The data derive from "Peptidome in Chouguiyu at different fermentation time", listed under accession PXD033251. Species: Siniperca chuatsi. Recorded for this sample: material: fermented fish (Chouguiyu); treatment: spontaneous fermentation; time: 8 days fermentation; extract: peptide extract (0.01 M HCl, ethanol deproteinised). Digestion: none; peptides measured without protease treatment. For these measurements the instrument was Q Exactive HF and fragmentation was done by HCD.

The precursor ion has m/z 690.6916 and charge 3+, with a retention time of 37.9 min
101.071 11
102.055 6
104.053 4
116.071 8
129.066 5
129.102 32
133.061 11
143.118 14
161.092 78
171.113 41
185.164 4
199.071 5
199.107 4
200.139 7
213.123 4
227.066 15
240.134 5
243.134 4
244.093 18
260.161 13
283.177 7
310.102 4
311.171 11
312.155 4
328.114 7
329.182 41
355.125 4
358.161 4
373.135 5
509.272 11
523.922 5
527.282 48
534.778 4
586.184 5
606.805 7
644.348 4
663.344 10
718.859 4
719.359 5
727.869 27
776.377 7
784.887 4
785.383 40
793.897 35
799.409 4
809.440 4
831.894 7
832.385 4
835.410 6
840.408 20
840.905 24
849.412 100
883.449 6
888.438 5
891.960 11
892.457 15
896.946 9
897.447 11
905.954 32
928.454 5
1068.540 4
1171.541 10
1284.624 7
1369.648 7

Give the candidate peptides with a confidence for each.
1) KAEPTPGKMQGSLEDQIVAA (99%)

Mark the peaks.
849.412 (b(16)++), 161.092 (y(2)), 527.282 (b(5)), 329.182 (b(3)), 171.113 (int(VA)), 785.383 (b(15)++), 905.954 (b(17)++), 727.869 (b(14)++), 840.905 (b(16)-NH3++), 840.408 (b(16)-H2O++), 244.093 (int(DQ)), 143.118 (int(VA-CO)), 260.161 (y(3)), 897.447 (b(17)-NH3++), 509.272 (b(5)-H2O), 101.071 (imm(Q)), 311.171 (b(3)-H2O), 663.344 (b(13)++), 896.946 (b(17)-H2O++), 283.177 (int(PGK)), 200.139 (b(2)), 776.377 (b(15)-H2O++), 606.805 (b(12)++), 102.055 (imm(E)), 719.359 (b(14)-NH3++), 928.454 (y(9)-NH3), 373.135 (int(EDQ)), 355.125 (int(EDQ-H2O)), 104.053 (imm(M)), 718.859 (b(14)-H2O++), 534.778 (b(10)++), 243.134 (int(LE)), 358.161 (int(LED)), 1068.540 (b(10)), 312.155 (b(3)-NH3), 199.107 (int(PT))

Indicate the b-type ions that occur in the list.
b2, b3, b5, b10, b12, b13, b14, b15, b16 and b17.

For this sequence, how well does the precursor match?
The calculated m/z equals 690.6894; accordingly, the error equals +3.2 ppm.